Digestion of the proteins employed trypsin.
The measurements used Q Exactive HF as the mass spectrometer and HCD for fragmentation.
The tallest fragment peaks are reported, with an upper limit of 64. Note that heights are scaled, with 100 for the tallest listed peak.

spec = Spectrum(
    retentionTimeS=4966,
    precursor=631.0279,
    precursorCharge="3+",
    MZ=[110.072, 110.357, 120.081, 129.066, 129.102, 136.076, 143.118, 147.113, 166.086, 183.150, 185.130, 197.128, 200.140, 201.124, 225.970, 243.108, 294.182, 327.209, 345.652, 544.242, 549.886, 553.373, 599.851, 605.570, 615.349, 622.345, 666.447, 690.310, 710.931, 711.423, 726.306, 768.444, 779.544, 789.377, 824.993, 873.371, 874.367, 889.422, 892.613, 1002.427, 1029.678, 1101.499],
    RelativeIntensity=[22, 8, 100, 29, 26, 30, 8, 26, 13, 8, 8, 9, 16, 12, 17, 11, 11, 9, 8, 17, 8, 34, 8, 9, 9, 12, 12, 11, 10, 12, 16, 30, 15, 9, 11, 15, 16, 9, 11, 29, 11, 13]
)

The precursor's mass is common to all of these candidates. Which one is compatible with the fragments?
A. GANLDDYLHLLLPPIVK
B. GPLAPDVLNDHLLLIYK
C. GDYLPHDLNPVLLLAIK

GANLDDYLHLLLPPIVK, choice A.

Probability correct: 0.99
Peak labels: 553.373 -> y5, 136.076 -> Imm-Y, 768.444 -> y13^2+, 129.066 -> b2, 147.113 -> y1, 129.102 -> y1-H2O, 110.072 -> Imm-H, 779.544 -> y7, 666.447 -> y6, 243.108 -> b3, 1029.678 -> y9, 824.993 -> y14^2+, 892.613 -> y8, 710.931 -> y12^2+